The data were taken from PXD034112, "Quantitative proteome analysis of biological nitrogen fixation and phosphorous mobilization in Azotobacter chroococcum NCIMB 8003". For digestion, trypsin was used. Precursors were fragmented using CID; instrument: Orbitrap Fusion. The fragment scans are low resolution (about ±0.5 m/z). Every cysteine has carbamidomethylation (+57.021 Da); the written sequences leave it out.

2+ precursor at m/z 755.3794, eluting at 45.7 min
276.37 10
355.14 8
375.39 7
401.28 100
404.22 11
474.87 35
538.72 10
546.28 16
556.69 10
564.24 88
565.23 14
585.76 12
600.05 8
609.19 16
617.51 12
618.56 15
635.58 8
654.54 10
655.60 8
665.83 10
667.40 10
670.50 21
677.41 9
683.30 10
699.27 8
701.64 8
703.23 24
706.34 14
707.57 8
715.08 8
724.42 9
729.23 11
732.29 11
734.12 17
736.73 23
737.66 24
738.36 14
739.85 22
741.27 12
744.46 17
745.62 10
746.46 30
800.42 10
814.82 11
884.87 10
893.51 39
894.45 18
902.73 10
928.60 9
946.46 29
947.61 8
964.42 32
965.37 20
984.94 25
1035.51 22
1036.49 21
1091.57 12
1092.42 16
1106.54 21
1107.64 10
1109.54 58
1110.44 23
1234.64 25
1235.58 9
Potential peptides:
  FQQAAADTLYPER (0.99)
Modifications: none
Calculated mass: 1508.7260 Da
Mass error: +12.1 ppm
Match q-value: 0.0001
Fragment assignments:
- y3, 401.28
- b3, 404.22
- b5, 546.28
- y4, 564.24
- y4 iso1, 565.23
- y5, 677.41
- b7, 732.29
- p-H2O++, 746.46
- y7, 893.51
- y7 iso1, 894.45
- b9, 946.46
- b9 iso1, 947.61
- y8, 964.42
- y8 iso1, 965.37
- y9, 1035.51
- b10-H2O, 1091.57
- b10-NH3, 1092.42
- y10, 1106.54
- y10 iso1, 1107.64
- b10, 1109.54
- b10 iso1, 1110.44
- y11, 1234.64
- y11 iso1, 1235.58